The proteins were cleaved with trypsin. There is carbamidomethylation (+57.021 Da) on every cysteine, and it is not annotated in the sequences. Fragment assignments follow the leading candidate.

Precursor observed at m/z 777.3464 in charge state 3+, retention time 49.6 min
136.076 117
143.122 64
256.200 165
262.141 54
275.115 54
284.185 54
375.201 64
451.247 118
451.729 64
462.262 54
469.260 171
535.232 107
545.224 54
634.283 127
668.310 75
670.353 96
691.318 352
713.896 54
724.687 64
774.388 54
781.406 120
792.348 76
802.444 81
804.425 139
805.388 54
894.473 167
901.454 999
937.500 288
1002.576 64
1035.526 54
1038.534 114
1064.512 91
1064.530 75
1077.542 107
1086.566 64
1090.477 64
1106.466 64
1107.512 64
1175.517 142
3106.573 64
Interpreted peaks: 136.076 is imm Y | 375.201 is y3 | 451.247 is y8^2 | 535.232 is y4 | 634.283 is y5 | 691.318 is y6 | 774.388 is b7-H2O | 792.348 is b7 | 804.425 is y7 | 901.454 is y8 | 1064.512 is y9 | 1106.466 is b10
Proposed peptide: IFSGCNIENACYPLGVCAER, probability 90%
Modifications: only the fixed ones; Formula: C98H152N28O32S3; Precursor mass error: -5.0 ppm; Share of listed intensity explained: 48%; Bonds covered: 9 of 19; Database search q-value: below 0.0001; Precursor neutral mass: 2329.017 Da; Stretches of unproven order: I1-I7, E8-A10, A18-R20